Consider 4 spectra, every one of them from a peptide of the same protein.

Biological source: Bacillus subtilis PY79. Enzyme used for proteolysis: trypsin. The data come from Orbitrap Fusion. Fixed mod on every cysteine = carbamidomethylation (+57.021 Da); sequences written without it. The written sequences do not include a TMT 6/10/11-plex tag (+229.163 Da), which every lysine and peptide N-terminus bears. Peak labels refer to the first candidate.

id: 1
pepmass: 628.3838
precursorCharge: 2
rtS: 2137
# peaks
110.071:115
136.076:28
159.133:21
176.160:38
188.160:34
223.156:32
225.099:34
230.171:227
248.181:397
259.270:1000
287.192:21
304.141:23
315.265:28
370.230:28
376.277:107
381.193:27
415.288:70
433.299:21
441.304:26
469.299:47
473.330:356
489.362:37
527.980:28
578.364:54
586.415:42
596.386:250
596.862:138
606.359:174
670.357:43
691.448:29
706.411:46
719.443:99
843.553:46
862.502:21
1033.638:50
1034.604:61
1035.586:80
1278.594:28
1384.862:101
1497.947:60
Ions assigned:
* 376.277 = y(1) +K
* 473.330 = y(2) +P
* 586.415 = y(3) +I
* 287.192 = b(1) +G
* 670.357 = b(4) +M[Oxidation]VH
* 370.230 = b(2)-CH4SO
* 469.299 = b(3)-CH4SO
* 606.359 = b(4)-CH4SO
* 719.443 = b(5)-CH4SO
* 596.386 = precursor-CH4SO++
* 110.071 = immonium H
* 230.171 = cleaved tag
Putative peptide: GM[Oxidation]VHIPK
Probability: 99%
Other candidates: none found

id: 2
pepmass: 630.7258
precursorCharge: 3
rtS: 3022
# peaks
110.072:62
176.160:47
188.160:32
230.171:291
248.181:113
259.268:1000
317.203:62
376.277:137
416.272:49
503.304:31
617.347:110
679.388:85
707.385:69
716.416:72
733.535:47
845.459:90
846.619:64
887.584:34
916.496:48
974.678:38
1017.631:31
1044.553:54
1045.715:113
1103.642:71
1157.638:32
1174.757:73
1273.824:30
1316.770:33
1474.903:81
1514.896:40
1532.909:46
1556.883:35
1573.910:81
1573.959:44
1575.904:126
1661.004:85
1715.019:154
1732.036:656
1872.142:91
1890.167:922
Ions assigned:
* 376.277 = y(1) +K
* 733.535 = y(2) +K
* 846.619 = y(3) +L
* 974.678 = y(4) +Q
* 1045.715 = y(5) +A
* 1174.757 = y(6) +E
* 1273.824 = y(7) +V
* 1474.903 = y(9) +SN
* 1573.959 = y(10) +V
* 317.203 = b(1) +S
* 416.272 = b(2) +V
* 503.304 = b(3) +S
* 617.347 = b(4) +N
* 716.416 = b(5) +V
* 845.459 = b(6) +E
* 916.496 = b(7) +A
* 1044.553 = b(8) +Q
* 1157.638 = b(9) +L
* 1514.896 = b(10) +K
* 1890.167 = precursor
* 230.171 = cleaved tag
Putative peptide: SVSNVEAQLKK
Probability: 99%
Other candidates: none found

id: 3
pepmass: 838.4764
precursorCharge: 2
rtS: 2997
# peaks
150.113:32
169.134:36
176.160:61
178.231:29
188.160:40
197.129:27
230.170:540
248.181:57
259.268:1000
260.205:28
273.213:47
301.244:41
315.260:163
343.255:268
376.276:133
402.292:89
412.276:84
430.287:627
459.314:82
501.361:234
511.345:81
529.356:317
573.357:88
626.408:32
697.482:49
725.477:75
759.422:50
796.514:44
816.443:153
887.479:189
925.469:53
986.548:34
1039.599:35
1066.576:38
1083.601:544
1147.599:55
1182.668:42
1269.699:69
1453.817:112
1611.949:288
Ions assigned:
* 376.276 = y(1) +K
* 1147.599 = y(9)
* 343.255 = b(1) +L
* 430.287 = b(2) +S
* 529.356 = b(3) +V
* 626.408 = b(4) +P
* 725.477 = b(5) +V
* 796.514 = b(6) +A
* 1039.599 = b(9) +GGE
* 459.314 = y(2)-CH4SO
* 573.357 = y(3)-CH4SO
* 759.422 = y(5)-CH4SO
* 816.443 = y(6)-CH4SO
* 887.479 = y(7)-CH4SO
* 986.548 = y(8)-CH4SO
* 1083.601 = y(9)-CH4SO
* 1182.668 = y(10)-CH4SO
* 1269.699 = y(11)-CH4SO
* 412.276 = b(2)-H2O
* 511.345 = b(3)-H2O
* 315.260 = a(1)
* 402.292 = a(2)
* 501.361 = a(3)
* 697.482 = a(5)
* 230.170 = cleaved tag
Putative peptide: LSVPVAGGENM[Oxidation]K
Probability: 99%
Other candidates: none found

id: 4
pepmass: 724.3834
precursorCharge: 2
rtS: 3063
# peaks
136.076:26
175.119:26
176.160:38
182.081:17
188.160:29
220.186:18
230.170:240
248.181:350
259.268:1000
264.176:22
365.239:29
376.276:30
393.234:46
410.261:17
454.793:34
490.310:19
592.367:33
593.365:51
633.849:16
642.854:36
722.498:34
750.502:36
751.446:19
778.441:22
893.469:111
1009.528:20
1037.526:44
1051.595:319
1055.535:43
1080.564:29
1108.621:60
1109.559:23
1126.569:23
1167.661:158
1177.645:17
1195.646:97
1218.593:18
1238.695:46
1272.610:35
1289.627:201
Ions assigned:
* 182.081 = y(1) +Y
* 1055.535 = y(7)
* 393.234 = b(1) +Y
* 750.502 = b(2) +K
* 1051.595 = b(4) +WD
* 1108.621 = b(5) +G
* 1195.646 = b(6) +S
* 633.849 = b(7)++ +A
* 1037.526 = y(7)-H2O
* 1177.645 = b(6)-H2O
* 365.239 = a(1)
* 722.498 = a(2)
* 1167.661 = a(6)
* 136.076 = immonium Y
* 230.170 = cleaved tag
Putative peptide: YKWDGSAY
Probability: 99%
Other candidates: none found

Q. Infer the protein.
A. Putative isomerase YitF (yitF, O06741).

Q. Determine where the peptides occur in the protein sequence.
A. SVSNVEAQLKK (140-150), LSVPVAGGENMK (232-243), GMVHIPK (342-348), YKWDGSAY (364-371).

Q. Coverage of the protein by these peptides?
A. 38 of the 371 residues, or 10%.